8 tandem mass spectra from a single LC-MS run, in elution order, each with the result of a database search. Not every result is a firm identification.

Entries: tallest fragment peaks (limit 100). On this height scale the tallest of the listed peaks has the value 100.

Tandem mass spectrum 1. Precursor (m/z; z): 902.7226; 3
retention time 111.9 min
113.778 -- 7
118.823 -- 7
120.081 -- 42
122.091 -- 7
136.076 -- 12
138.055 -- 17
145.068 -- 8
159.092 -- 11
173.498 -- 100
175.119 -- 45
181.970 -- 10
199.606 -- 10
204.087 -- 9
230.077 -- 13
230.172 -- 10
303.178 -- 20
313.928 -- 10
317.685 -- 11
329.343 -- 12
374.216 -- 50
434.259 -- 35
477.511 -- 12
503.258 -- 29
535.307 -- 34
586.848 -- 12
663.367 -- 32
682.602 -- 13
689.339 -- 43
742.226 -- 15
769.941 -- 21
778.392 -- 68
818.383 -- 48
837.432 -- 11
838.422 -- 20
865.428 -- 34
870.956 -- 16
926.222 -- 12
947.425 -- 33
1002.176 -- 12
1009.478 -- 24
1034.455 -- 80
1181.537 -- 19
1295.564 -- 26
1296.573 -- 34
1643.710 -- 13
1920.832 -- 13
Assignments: y1 +R 175.119 | y2 +Q 303.178 | y3 +A 374.216 | y4 +E 503.258 | y5 +W 689.339 | y6 +E 818.383 | y7 +E 947.425 | y8 +S 1034.455 | b1 +(tmtpro)-E 434.259 | b2 +T 535.307 | b3 +Q 663.367 | b4 +D 778.392 | b5 +S 865.428 | b7 +GS 1009.478 | b10 +GND 1295.564 | a5 837.432 | int ND 230.077 | F immonium 120.081 | W immonium 159.092 | b10 isotope 1296.573
First choice: (tmtpro)-ETQDSGSGNDDGGFSEEWEAQR with an M+1 precursor
P(correct): 90%
Other possibilities: (tmtpro)-ETQDSGSGN(deam)DDGGFSEEWEAQR, 10%
Molecular formula: C104[13C]7H162N30[15N]2O47; Bonds covered: 15 of 21; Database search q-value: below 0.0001; Residues the ladder does not order: G6-S7, G8-D10, D11-F14

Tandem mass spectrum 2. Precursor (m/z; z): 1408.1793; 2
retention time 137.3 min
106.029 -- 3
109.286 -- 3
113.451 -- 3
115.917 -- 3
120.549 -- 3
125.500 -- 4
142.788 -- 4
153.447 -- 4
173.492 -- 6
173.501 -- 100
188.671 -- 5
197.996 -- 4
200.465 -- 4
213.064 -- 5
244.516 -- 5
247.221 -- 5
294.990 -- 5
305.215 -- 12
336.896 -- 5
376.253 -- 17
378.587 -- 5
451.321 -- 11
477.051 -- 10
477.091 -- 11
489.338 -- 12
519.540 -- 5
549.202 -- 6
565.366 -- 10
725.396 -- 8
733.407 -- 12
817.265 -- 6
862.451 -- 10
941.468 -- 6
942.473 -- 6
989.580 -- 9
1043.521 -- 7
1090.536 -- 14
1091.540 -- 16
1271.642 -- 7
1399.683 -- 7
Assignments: y1 +K(tmtpro) 451.321 | y2 +N 565.366 | y3 +C(cam) 725.396 | y5 +SE 941.468 | b1 +(tmtpro)-A 376.253 | b2 +I 489.338 | b4 +ED 733.407 | b5 +E 862.451 | b8 +GGN 1090.536 | cleaved tag 305.215 | y5 isotope 942.473 | b8 isotope 1091.540
First choice: (tmtpro)-AIEDEGGNPDEIEVTSEC(cam)NK(tmtpro) with an M+1 precursor
P(correct): 70%
Other possibilities: (tmtpro)-AIEDEGGN(deam)PDEIEVTSEC(cam)NK(tmtpro), 20%

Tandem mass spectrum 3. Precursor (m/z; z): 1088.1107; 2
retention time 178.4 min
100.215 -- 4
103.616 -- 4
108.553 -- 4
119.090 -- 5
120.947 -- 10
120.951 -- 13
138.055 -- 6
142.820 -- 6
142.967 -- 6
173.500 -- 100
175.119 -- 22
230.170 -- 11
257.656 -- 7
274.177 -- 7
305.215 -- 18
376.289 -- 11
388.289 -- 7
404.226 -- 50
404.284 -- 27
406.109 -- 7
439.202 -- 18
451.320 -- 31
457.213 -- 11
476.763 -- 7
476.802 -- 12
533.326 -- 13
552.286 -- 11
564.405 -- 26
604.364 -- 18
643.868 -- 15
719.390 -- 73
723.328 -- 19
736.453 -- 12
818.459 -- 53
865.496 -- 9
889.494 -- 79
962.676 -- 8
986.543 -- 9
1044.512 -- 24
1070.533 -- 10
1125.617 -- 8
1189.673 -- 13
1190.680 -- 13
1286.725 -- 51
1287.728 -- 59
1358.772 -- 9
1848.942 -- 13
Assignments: y1 +K(tmtpro) 451.320 | y2 +L 564.405 | y4 +GD 736.453 | y5 +Q(deam) 865.496 | y8 +PQV 1189.673 | y9 +P 1286.725 | y9++ 643.868 | b1 +(tmtpro)-V 404.284 | b2 +E 533.326 | b3 +A 604.364 | b4 +D 719.390 | b5 +V 818.459 | b6 +A 889.494 | b7 +P 986.543 | a1 376.289 | cleaved tag 305.215 | y8 isotope 1190.680 | y9 isotope 1287.728
First choice: (tmtpro)-VEADVAPPQVQ(deam)GDLK(tmtpro)
P(correct): 98%
Molecular formula: C84[13C]14H161N19[15N]4O31; Bonds covered: 11 of 14; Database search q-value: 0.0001; Residues the ladder does not order: P8-V10, G12-D13

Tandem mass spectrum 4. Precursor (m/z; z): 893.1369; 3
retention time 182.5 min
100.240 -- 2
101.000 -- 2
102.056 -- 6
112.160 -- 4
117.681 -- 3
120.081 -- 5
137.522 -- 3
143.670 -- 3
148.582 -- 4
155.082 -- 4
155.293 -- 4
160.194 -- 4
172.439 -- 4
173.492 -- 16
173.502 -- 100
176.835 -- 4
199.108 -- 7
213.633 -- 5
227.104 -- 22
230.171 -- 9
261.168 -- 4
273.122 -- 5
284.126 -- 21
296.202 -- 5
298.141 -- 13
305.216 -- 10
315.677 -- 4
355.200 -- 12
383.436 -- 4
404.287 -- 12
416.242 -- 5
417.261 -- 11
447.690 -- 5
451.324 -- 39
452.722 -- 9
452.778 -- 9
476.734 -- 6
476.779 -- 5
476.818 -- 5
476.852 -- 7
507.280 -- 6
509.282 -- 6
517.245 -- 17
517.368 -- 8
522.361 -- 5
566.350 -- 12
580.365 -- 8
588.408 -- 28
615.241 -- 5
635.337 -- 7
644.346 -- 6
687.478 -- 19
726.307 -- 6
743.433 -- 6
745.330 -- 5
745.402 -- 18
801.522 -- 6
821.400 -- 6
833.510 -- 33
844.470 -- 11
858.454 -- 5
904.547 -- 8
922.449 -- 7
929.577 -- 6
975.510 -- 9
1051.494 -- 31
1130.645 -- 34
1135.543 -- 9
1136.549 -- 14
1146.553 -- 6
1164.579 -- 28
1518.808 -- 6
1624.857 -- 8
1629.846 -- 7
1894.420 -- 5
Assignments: y1 +K(tmtpro) 451.324 | y2 +D 566.350 | y5 +PGI 833.510 | y5++ 417.261 | y6 +A 904.547 | y6++ 452.778 | y8 +PE 1130.645 | b2 +(tmtpro)-SD 507.280 | b3 +Q 635.337 | b5 +EG 821.400 | b6 +T 922.449 | b7 +E 1051.494 | b8 +L 1164.579 | int PEG 284.126 | int PEA 298.141 | E immonium 102.056 | cleaved tag 305.216
First choice: (tmtpro)-SDQEGTELPEGVPEAPGIDK(tmtpro) with an M+1 precursor
P(correct): 99%
Molecular formula: C103[13C]14H188N24[15N]4O42; Bonds covered: 11 of 19; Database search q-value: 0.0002; Residues the ladder does not order: S1-D2, E4-G5, P9-V12, P13-E14, P16-I18

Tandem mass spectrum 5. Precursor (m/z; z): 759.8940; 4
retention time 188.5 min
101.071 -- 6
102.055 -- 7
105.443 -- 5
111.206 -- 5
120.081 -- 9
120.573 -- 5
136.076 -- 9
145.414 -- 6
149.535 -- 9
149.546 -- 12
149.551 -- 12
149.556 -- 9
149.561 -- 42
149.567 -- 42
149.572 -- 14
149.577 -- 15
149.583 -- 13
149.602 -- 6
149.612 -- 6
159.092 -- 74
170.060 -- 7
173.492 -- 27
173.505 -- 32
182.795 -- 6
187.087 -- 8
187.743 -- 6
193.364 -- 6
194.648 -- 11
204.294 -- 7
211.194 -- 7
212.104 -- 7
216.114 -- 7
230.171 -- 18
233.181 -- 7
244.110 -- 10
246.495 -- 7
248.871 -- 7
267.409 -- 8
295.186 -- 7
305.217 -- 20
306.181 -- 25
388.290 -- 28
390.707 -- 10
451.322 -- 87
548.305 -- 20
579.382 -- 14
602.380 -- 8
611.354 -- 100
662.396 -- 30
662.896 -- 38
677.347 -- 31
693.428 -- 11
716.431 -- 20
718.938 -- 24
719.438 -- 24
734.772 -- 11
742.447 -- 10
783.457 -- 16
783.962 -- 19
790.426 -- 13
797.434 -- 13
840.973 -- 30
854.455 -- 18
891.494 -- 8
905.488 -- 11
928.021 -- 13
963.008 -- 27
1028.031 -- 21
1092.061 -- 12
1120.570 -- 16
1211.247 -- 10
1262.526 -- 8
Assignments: y1 +K(tmtpro) 451.322 | y2 +C(cam) 611.354 | y2++ 306.181 | y3 +W 797.434 | y4 +G 854.455 | b3 +(tmtpro)-AGD 548.305 | b4 +E 677.347 | b5 +L 790.426 | b7++ +TK(tmtpro) 662.396 | b8++ +I 718.938 | b9++ +E 783.457 | b10++ +D 840.973 | b11++ +E 905.488 | b12++ +D 963.008 | y3-NH3++ 390.707 | int GW-CO 216.114 | int GW 244.110 | Q immonium 101.071 | E immonium 102.055 | W immonium 159.092 | cleaved tag 305.217 | b7++ isotope 662.896 | b8++ isotope 719.438 | b9++ isotope 783.962
First choice: (tmtpro)-AGDELTK(tmtpro)IEDEDEQGWC(cam)K(tmtpro) with an M+1 precursor
P(correct): 98%
Molecular formula: C112[13C]21H210N26[15N]6O45S; Bonds covered: 13 of 17; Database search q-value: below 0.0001; Residues the ladder does not order: A1-D3, T6-K7, E13-Q14

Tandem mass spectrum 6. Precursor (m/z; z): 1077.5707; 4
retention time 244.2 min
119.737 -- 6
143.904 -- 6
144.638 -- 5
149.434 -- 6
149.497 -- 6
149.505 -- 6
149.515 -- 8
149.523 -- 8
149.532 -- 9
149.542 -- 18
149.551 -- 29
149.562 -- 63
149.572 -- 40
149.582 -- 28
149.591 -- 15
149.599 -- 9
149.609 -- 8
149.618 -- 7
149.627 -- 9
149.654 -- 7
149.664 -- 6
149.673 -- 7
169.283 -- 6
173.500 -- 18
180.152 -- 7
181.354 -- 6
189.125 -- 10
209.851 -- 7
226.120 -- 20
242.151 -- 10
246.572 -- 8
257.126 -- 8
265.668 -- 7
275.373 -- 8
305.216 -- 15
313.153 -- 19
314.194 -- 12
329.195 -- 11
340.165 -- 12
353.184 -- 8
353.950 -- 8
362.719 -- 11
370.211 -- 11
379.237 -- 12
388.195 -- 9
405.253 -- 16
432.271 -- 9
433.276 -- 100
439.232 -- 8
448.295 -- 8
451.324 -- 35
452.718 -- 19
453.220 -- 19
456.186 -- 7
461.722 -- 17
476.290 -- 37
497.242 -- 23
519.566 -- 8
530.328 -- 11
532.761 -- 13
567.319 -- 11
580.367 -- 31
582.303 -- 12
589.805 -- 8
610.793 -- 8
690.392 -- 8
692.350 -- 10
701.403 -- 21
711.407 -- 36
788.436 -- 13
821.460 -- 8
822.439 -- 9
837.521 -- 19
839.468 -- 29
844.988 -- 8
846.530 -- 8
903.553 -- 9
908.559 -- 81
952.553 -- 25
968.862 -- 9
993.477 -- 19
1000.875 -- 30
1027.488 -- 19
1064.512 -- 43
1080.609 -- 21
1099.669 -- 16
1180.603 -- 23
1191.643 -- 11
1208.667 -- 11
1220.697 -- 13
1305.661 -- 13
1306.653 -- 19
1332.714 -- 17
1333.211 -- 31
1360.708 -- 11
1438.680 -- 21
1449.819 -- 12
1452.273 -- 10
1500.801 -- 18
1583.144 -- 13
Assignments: y1 +K(tmtpro) 451.324 | y2 +E 580.367 | y3 +M 711.407 | y4 +Q 839.468 | y5 +L 952.553 | y6 +Q 1080.609 | y7 +Q 1208.667 | y9 +QL 1449.819 | b1 +(tmtpro)-Q 433.276 | b2 +P 530.328 | b5 +PPL 837.521 | b6 +A 908.559 | b9 +PQS 1220.697 | y4-H2O 821.460 | y4-NH3 822.439 | y7-NH3 1191.643 | int PQS 313.153 | int PQGG 340.165 | int QQI 370.211 | int PPLA 379.237 | int PPPL 405.253 | int PQGGV 439.232 | int PPPLA 476.290 | cleaved tag 305.216
First choice: (tmtpro)-QPPPLAPQSPQGGVLGGGSSN(deam)QQQQIQLQQLQMEK(tmtpro) with an M+1 precursor
P(correct): 35%
Other possibilities: (tmtpro)-QPPPLAPQSPQ(deam)GGVLGGGSSNQQQQIQLQQLQMEK(tmtpro) with an M+1 precursor, 10%; (tmtpro)-QPPPLAPQSPQGGVLGGGSSNQ(deam)QQQIQLQQLQMEK(tmtpro) with an M+1 precursor, 10%; (tmtpro)-QPPPLAPQSPQGGVLGGGSSNQQQQIQLQQLQMEK(tmtpro) with an M+2 precursor, 10%

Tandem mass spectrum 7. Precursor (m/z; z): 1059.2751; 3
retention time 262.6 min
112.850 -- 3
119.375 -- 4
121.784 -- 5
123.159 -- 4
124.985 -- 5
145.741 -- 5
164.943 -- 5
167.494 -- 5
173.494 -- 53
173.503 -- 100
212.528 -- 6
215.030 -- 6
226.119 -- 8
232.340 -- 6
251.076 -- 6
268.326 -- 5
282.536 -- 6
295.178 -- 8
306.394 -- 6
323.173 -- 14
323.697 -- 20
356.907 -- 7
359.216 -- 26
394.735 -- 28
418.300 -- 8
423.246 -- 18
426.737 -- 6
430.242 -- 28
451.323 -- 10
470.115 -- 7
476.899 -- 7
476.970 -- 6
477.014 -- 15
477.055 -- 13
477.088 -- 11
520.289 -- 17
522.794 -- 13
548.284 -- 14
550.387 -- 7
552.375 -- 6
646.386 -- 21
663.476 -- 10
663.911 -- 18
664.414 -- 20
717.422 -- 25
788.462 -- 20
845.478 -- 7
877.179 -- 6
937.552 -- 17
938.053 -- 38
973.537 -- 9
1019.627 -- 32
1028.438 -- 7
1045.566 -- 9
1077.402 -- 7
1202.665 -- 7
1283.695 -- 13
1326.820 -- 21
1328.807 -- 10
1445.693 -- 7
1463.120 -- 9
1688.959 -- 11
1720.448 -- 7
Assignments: y1 +K(tmtpro) 451.323 | y2 +V 550.387 | y3 +I 663.476 | y7 1019.627 | y10 +PPL 1326.820 | y10++ 663.911 | y17++ 937.552 | b5 646.386 | b6 +A 717.422 | b7 +A 788.462 | b8 +G 845.478 | b9 +Q 973.537 | b12 +AGT 1202.665 | b13-H2O 1283.695 | int PGA 226.119 | int PPGA 323.173 | y10++ isotope 664.414 | y17++ isotope 938.053
First choice: (tmtpro)-GAAAAAAGQAGTVPPGAPGAPPLPGMAIVK(tmtpro) with an M+1 precursor
P(correct): 90%
Molecular formula: C130[13C]14H238N34[15N]4O39S; Bonds covered: 12 of 29; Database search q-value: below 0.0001; Residues the ladder does not order: G1-A5, A10-T12, P14-A20, P21-L23, P24-A27

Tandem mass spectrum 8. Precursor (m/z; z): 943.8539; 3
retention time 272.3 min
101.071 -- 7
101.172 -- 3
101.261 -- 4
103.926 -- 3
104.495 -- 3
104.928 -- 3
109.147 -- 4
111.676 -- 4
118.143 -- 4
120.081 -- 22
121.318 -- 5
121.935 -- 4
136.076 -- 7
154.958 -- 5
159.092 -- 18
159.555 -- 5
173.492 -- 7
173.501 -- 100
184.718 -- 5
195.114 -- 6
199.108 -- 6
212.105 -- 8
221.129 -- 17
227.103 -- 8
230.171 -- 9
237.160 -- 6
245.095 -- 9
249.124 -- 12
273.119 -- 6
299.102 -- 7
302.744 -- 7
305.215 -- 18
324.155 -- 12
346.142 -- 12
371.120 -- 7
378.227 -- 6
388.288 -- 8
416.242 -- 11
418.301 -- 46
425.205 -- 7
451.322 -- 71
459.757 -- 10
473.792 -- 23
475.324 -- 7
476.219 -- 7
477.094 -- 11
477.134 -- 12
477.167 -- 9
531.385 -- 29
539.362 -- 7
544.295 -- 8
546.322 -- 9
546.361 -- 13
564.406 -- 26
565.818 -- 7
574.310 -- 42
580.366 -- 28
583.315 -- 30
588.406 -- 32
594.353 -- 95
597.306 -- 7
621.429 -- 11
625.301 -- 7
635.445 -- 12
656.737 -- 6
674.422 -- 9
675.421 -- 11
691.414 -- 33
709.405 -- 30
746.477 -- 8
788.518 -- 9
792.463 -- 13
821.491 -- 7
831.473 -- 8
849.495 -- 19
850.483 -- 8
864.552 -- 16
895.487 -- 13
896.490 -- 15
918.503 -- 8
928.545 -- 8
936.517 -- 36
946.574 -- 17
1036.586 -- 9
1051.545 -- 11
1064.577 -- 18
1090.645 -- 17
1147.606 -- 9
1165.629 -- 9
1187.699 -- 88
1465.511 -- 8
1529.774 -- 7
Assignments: y1 +K(tmtpro) 451.322 | y2 +L 564.406 | y3 +A 635.445 | y5 +TQ 864.552 | y7 +PE 1090.645 | y8 +P 1187.699 | y8++ 594.353 | b1 +(tmtpro)-L 418.301 | b2 +L 531.385 | b3 +C(cam) 691.414 | b4 +T 792.463 | b6 +GS 936.517 | b7 +Q 1064.577 | b8 +T 1165.629 | y4-NH3 746.477 | b5-H2O 831.473 | b6-H2O 918.503 | b8-H2O 1147.606 | a7 1036.586 | int PP 195.114 | int PE-CO 199.108 | int TF-CO 221.129 | int PE 227.103 | int TF 249.124 | int GSQ 273.119 | int PPE 324.155 | int PPET 425.205 | Q immonium 101.071 | F immonium 120.081 | cleaved tag 305.215
First choice: (tmtpro)-LLC(cam)TGSQTFESLPPETQALK(tmtpro) with an M+1 precursor
P(correct): 99%
Molecular formula: C113[13C]14H208N26[15N]4O39S; Bonds covered: 13 of 19; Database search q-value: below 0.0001; Residues the ladder does not order: G5-S6, F9-L12, P14-E15, T16-Q17

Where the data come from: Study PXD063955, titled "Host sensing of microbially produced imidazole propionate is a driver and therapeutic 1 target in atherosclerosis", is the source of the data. The sample is from Mus musculus. Cleavage enzyme: trypsin. Instrument used: Orbitrap Fusion. Fragmentation used: HCD.